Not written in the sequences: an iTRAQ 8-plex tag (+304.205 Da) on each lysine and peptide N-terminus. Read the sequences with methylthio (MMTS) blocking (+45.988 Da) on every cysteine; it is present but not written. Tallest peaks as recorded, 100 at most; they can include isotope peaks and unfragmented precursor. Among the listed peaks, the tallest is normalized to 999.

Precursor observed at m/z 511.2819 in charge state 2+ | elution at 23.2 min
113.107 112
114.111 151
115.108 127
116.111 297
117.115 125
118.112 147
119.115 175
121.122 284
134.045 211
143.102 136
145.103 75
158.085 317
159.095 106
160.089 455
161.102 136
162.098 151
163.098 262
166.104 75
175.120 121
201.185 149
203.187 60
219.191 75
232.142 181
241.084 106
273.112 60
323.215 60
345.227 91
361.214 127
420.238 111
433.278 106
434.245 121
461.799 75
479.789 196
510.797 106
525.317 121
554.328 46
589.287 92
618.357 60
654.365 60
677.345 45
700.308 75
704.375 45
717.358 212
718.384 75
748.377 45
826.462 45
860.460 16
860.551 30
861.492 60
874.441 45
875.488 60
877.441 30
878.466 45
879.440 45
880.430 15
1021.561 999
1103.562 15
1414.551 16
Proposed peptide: DAADAVR - fairly high
Chemical formula: C35[13C]7H72N13[15N]O15
Monoisotopic mass: 1020.5507 Da
Precursor error: -1.4 ppm
Explained intensity: 38%
Bond coverage: 4 of 6
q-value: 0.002
Interpreted peaks: 113.107 [tag reporter], 114.111 [tag reporter], 115.108 [tag reporter], 116.111 [tag reporter], 117.115 [tag reporter], 118.112 [tag reporter], 119.115 [tag reporter], 121.122 [tag reporter], 175.120 [y1], 345.227 [y3], 420.238 [b1], 677.345 [b4], 748.377 [b5], 1021.561 [precursor]

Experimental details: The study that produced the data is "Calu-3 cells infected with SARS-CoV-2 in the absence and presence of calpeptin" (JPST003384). Sample from Homo sapiens. Experimental condition: strain: Calu-3; material: cells. Proteolysis was carried out with trypsin. Mass spectrometer: TripleTOF 5600.